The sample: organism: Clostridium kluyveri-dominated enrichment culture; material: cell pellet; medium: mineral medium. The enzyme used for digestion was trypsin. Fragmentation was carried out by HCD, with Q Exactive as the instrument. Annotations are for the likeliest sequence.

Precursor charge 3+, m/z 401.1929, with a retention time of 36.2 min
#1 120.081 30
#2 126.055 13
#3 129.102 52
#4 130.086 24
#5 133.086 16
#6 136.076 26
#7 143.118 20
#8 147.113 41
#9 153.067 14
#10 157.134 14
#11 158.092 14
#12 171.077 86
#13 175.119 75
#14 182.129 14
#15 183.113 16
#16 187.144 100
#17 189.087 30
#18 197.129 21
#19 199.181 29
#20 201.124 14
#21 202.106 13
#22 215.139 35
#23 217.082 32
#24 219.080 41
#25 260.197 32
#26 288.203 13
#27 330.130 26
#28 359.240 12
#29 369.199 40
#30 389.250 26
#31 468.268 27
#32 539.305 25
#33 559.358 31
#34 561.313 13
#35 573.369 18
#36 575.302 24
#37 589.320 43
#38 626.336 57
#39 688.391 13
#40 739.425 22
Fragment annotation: 158.092 [y1-NH3], 175.119 [y1], 219.080 [a2], 369.199 [y3], 468.268 [y4], 539.305 [y5], 626.336 [y6], 739.425 [y7]
Top hit: DMSEISAVGHR 0.99
Modified residues: none | Molecular formula: C48H80N16O18S | Monoisotopic mass: 1200.5557 Da | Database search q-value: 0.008 | Order not fixed by the main ion series: D1-E4, G9-H10